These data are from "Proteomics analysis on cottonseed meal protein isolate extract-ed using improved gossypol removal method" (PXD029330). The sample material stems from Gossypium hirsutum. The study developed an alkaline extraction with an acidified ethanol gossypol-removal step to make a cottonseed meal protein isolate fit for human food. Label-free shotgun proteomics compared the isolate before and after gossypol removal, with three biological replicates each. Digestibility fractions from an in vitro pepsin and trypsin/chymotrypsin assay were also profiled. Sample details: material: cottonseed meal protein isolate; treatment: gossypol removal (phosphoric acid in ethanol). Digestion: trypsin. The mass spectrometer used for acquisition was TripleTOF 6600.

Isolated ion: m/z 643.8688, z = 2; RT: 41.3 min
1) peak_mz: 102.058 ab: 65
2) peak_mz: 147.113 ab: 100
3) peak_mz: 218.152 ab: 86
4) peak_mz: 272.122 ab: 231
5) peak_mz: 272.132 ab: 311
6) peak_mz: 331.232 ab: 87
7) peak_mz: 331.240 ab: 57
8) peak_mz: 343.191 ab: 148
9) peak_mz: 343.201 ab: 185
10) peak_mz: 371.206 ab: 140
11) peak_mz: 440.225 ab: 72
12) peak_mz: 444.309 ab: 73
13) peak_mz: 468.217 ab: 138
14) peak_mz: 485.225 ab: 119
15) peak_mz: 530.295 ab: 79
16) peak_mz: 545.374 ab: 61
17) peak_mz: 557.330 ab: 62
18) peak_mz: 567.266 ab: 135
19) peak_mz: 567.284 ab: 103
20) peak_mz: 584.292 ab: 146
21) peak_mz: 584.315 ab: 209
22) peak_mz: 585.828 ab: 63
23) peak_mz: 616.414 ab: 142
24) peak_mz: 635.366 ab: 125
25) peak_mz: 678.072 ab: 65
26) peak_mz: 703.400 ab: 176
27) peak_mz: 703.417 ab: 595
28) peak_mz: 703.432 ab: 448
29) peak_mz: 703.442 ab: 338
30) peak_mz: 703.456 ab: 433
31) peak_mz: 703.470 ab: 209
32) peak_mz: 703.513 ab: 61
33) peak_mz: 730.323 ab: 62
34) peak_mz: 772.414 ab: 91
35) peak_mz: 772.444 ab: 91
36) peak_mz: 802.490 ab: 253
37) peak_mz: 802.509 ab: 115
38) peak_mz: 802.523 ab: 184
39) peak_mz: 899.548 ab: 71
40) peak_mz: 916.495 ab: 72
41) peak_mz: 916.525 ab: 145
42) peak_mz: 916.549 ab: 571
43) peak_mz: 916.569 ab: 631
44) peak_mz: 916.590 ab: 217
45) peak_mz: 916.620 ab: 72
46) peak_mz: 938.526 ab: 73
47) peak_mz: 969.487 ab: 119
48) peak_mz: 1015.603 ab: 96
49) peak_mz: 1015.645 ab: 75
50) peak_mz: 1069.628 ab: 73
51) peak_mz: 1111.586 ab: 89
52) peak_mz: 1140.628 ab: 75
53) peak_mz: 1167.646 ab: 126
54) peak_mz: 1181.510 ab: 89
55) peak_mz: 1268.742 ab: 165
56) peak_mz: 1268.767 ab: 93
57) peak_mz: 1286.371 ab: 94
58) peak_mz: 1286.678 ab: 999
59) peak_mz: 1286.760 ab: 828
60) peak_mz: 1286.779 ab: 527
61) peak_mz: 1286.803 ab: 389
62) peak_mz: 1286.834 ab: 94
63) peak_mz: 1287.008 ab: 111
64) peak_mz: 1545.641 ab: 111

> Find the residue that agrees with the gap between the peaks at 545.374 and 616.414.
The observed gap, 71.040, agrees with the residue mass of alanine (A), 71.037.

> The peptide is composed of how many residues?
It contains 13 residues.

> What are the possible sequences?
1) VGDVNVSATIIAK, near certain

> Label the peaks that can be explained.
{"y1": 147.113, "y2": 218.152, "b3": 272.122, "y3": 331.232, "b5-NH3": 468.217, "y5": 545.374, "b6-NH3": 567.284, "b6": 584.315, "y12-NH3++": 585.828, "y6": 616.414, "p-NH3++": 635.366, "y7": 703.432, "y8": 802.509, "y9": 916.549, "y10": 1015.603, "b12": 1140.628}